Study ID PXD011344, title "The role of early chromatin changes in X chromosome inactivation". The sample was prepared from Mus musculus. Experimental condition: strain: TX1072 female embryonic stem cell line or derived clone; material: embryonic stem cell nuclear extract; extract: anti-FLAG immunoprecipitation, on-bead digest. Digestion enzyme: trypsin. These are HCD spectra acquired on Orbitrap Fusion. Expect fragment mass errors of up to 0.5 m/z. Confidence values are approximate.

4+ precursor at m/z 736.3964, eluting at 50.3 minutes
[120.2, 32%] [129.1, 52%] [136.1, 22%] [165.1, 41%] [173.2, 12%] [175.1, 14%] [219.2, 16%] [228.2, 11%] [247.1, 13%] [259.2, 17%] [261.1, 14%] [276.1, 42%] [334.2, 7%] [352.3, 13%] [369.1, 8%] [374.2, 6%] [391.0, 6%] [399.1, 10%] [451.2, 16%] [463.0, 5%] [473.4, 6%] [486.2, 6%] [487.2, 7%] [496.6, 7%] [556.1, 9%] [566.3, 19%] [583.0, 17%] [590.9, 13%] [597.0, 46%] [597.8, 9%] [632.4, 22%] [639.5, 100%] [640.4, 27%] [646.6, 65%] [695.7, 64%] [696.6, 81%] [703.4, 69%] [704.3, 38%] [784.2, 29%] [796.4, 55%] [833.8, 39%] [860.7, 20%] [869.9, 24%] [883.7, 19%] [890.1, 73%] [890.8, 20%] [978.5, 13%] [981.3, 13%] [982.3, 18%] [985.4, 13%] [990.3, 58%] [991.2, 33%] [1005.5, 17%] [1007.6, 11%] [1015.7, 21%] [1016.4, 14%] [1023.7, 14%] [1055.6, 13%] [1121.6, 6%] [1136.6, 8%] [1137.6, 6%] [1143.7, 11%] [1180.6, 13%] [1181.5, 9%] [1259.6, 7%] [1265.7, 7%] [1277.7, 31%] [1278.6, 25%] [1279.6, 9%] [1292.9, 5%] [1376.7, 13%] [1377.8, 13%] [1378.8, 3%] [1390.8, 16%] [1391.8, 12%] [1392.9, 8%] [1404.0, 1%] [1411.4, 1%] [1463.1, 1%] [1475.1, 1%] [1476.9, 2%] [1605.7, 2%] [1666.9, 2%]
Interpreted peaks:
- y1 +R, 175.1
- y3 +YL, 451.2
- y4 +D, 566.3
- y6 +TE, 796.4
- y10, 1180.6
- y10^2+, 590.9
- y11 +P, 1277.7
- y11^2+, 639.5
- y12 +V, 1376.7
- y23^3+, 890.1
- b2 +FQ, 276.1
- b4 +PL, 486.2
- b13^2+, 784.2
- b14^2+ +V, 833.8
- b14^3+, 556.1
- y8-H2O, 978.5
- y11-H2O, 1259.6
- b2-NH3, 259.2
- b18-H2O^2+, 1015.7
- imm(F), 120.2
- imm(Y), 136.1
- y10 13C, 1181.5
- y11 13C, 1278.6
- y12 13C, 1377.8
Candidate sequences: {"FQPLNLQRPVHHVVPPSTVTEDYLR": "probable"}
PTMs: none
Formula: C134H208N38O37
Theoretical neutral mass: 2941.5563 Da
Precursor error: +0.1 ppm
Share of listed intensity explained: 37%
Bond coverage: 9 of 24
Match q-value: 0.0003
From protein: Genetic suppressor element 1 (Gse1, Q3U3C9)
Order not fixed by the main ion series: F1-Q2, P3-L4, N5-V13, P16-V19, T20-E21, Y23-L24